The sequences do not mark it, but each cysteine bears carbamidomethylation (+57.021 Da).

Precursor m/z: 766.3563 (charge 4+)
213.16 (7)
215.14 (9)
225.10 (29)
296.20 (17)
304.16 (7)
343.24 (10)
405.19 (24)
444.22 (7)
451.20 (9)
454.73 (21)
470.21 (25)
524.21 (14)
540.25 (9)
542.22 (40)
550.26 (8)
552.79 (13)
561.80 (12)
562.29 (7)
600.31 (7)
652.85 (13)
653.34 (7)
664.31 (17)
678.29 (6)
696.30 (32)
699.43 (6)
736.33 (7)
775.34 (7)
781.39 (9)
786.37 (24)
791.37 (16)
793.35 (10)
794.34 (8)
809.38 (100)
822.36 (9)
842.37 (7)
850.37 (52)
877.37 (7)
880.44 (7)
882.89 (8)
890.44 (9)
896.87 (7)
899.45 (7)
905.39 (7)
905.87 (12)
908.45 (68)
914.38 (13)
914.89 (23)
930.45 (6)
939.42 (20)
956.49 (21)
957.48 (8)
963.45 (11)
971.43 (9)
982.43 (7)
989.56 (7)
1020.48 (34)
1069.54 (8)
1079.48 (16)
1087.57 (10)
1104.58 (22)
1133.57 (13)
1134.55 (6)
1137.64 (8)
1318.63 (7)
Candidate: SHSTEPGLVLTLGQGDVGQLGLGENVM(ox)ER, carrying an iron(III) ion in place of three protons (+52.911 Da) at an undetermined site (confidence 0.90)
Protein's organism: Homo sapiens; Neutral mass: 3061.396 Da
Fragment matches:
809.38: b8
908.45: b9
850.37: y7
542.22: b5
1020.48: y9
696.30: b7
225.10: b2
405.19: b8²⁺
786.37: y7-CH4SO
914.89: y17²⁺+i
1104.58: b11-H2O
454.73: b9²⁺
956.49: y9-CH4SO
664.31: y5
791.37: b8-H2O
524.21: b5-H2O
552.79: b11-H2O²⁺
914.38: y17²⁺
1133.57: y10
905.87: y17-NH3²⁺
561.80: b11²⁺
963.45: y8
793.35: y6
781.39: a8
451.20: y3
215.14: LT internal
890.44: b9-H2O
550.26: y4
600.31: y5-CH4SO
304.16: y2
775.34: y6-H2O
905.39: y17-H2O²⁺
1318.63: y12
213.16: LV internal
678.29: b7-H2O

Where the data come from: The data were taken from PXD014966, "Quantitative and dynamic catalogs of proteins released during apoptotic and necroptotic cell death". The specimen is from Homo sapiens. Recorded for this sample: time: 3 h; method: label-free. The sample was digested using trypsin. The method of fragmentation was HCD.